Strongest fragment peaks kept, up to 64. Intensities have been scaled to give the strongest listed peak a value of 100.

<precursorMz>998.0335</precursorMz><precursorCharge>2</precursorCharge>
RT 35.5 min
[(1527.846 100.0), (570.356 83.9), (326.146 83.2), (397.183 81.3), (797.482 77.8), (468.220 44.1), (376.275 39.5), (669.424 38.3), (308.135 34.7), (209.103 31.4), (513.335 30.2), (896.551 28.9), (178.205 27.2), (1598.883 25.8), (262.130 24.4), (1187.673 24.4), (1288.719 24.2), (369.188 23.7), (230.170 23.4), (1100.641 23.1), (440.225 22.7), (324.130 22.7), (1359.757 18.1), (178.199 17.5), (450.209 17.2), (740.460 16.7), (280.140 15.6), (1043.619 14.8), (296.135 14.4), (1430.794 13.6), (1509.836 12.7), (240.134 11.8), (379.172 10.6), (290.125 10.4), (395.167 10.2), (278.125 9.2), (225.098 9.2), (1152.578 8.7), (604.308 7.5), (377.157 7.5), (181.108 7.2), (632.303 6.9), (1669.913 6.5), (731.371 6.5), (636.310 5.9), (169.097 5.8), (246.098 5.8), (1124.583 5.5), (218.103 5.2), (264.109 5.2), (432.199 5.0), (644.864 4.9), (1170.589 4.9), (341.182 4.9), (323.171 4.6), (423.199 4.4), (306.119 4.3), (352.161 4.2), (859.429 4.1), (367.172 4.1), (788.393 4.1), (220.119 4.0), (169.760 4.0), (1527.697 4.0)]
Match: TSHAAPAATSGFVGAVGHK(+229.16)
P(correct): 99%
Mods: a TMT 6/10/11-plex tag on K19
Formula: C85[13C]4H140N25[15N]O26
Monoisotopic mass: 1994.0537 Da
Error: -0.6 ppm
Matched intensity: 83%
Cleavages seen: 16 of 18
Protein: Peroxisomal multifunctional enzyme type 2 (Hsd17b4, P51660)
Residues: 312-330
Protein's organism: Mus musculus
Order not fixed by the main ion series: T1-H3
Fragment assignments:
y1 +K(+229.16) 376.28
y2 +H 513.34
y3 +G 570.36
y4 +V 669.42
y5 +A 740.46
y6 +G 797.48
y7 +V 896.55
y8 +F 1043.62
y9 +G 1100.64
y10 +S 1187.67
y11 +T 1288.72
y11^2 644.86
y12 +A 1359.76
y13 +A 1430.79
y14 +P 1527.85
y15 +A 1598.88
y16 +A 1669.91
b3 +TSH 326.15
b4 +A 397.18
b5 +A 468.22
b7 +PA 636.31
y14-18 1509.84
b3-18 308.14
b4-18 379.17
b5-18 450.21
a4 369.19
a5 440.23
internal AP 169.10
internal HA-28 181.11
internal HA 209.10
internal SH 225.10
internal AAP 240.13
internal SHA-18 278.13
internal HAA 280.14
internal SHA 296.14
internal PAAT 341.18
internal SHAA 367.17
whole tag 230.17

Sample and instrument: This one is from Mus musculus. Proteolysis was carried out with trypsin. For these measurements the instrument was Orbitrap Fusion Lumos and fragmentation was done by HCD.